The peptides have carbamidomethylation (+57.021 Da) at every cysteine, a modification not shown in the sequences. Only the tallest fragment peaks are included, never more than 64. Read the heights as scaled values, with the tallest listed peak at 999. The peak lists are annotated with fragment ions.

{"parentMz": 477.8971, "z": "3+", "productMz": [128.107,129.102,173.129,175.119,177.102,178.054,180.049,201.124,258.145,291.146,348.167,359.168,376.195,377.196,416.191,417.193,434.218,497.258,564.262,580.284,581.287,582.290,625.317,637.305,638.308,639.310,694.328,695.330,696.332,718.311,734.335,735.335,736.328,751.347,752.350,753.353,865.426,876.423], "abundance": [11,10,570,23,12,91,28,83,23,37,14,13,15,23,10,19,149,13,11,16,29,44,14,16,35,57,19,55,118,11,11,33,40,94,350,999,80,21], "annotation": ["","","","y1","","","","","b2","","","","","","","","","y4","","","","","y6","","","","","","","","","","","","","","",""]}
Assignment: KEEWSFGAQGHR
Estimated probability: 90%
Not ruled out: n/a
Elemental formula: C63H90N20O19; Precursor error: +0.3 ppm; Intensity explained: 2%; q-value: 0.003; Order not shown by the fragments: K1-E2, E3-F6, G7-A8, Q9-H11

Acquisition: The sample originates from Mus musculus. Sample conditions: strain: EGFP-SSC cell line; material: spermatogonial stem cell lysate; time: 48 h differentiation co-culture; extract: biotin-streptavidin peptide pull-down, on-bead digest. Protease: trypsin. The measurements were made on Orbitrap Fusion Lumos. Fragments with a clear isotope pattern were recalculated as singly charged ions.